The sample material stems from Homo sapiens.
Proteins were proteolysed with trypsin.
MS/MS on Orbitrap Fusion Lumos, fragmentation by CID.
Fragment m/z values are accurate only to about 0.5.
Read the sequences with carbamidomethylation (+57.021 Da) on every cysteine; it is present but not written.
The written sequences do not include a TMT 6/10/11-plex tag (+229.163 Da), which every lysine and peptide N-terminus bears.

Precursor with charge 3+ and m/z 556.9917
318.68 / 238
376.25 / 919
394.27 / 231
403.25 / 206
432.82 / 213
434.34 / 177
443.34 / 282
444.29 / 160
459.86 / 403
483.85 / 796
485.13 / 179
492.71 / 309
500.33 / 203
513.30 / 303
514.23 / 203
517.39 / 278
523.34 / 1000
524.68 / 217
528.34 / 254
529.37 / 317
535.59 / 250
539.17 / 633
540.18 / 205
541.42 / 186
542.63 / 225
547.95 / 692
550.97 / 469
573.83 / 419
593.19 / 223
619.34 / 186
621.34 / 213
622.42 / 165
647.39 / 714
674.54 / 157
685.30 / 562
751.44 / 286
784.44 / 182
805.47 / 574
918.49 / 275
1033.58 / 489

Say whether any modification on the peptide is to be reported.
Affirmative: oxidation on M9.

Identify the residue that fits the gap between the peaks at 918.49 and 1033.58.
Between the peaks lies a gap of 115.09, matching aspartate (D), for which the residue mass is 115.03.

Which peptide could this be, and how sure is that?
EIFSVLDLM[+15.9949]K (0.99)

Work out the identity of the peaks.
{"y3++": 318.68, "y1": 376.25, "b5-H2O++": 394.27, "b5++": 403.25, "y5++": 432.82, "b6++": 459.86, "y2": 523.34, "precursor-H2O+++": 550.97, "b8++": 573.83, "b3": 619.34, "b9++": 647.39, "y4": 751.44, "b5": 805.47, "b6": 918.49, "b7": 1033.58}

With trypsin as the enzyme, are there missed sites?
Zero missed sites.

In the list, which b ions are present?
b3, b5, b6, b7, b8 and b9.